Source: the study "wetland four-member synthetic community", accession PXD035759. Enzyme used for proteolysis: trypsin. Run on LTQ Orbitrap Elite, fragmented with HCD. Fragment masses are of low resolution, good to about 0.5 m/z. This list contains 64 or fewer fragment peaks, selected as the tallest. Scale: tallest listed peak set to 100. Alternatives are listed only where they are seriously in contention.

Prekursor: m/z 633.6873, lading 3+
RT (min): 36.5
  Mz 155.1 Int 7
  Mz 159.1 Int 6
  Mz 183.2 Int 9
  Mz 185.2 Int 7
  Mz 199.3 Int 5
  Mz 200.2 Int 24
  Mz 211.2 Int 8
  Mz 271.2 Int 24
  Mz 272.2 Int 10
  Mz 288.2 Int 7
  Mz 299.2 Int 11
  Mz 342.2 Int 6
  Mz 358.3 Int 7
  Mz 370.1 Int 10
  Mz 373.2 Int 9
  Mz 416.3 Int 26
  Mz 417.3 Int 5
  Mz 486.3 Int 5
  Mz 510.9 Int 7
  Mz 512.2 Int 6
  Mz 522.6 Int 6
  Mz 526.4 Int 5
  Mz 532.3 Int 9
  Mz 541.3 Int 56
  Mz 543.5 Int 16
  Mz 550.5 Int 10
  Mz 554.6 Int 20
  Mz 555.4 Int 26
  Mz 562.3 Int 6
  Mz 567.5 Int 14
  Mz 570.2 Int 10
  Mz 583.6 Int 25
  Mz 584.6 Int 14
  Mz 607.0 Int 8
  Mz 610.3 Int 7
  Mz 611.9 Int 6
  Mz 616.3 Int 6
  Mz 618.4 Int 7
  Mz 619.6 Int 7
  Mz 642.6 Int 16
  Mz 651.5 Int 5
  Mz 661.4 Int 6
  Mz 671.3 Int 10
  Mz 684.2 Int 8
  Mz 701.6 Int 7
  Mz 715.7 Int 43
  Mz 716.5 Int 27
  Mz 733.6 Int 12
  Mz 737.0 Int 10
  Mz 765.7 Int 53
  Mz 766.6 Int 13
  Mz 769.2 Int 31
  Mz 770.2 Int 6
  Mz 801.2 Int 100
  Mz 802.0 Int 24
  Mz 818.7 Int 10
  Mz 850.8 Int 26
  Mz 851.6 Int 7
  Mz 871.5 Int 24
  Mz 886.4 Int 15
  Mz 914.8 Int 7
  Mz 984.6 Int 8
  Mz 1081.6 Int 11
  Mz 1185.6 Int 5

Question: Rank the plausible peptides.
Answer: AGAVAVM[Oxidation]ALERVPSDIRK [99%]

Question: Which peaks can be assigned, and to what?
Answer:
ion	m/z
y(3)	416.3
y(5)	618.4
y(6)^2	358.3
y(9)^2	550.5
y(10)^2	607.0
y(11)^2	642.6
y(13)^2	765.7
y(14)^2	801.2
y(15)^2	850.8
y(15)^3	567.5
y(16)^2	886.4
y(17)^2	914.8
b(3)	200.2
b(4)	299.2
b(5)	370.1
b(7)	616.3
b(11)^2	543.5
y(9)-H2O^2	541.3
b(15)-H2O^2	733.6
a(4)	271.2
a(5)	342.2
y(12)^2 or y(6)	715.7
y(3) M+1	417.3